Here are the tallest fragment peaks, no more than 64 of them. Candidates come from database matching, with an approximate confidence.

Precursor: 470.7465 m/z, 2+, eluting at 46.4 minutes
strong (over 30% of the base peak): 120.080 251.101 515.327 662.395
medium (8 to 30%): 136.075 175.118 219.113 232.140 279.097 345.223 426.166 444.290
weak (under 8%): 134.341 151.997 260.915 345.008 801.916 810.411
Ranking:
* DYFAVLGR - near certain, 99%
Formula: C44H65N11O12
Monoisotopic mass: 939.4814 Da
Intensity explained: 90%
Bond coverage: 6 of 7
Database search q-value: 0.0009
Protein: tRNA (guanine-N(7)-)-methyltransferase non-catalytic subunit (wdr-4, Q23232)
Organism: Caenorhabditis elegans
Residues whose order the peaks leave open: D1-Y2
Assignments:
- 120.080: immonium F
- 136.075: immonium Y
- 175.118: y1
- 219.113: FA internal
- 232.140: y2
- 251.101: a2
- 279.097: b2
- 345.223: y3
- 426.166: b3
- 444.290: y4
- 515.327: y5
- 662.395: y6

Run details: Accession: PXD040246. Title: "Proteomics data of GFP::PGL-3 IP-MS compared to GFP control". The origin of the sample is Caenorhabditis elegans. The sample: material: embryos; treatment: heat stress (26 °C); extract: GFP-Trap immunoprecipitation. Digestion of the proteins employed trypsin. Fragmentation: HCD; instrument: Orbitrap Exploris 480.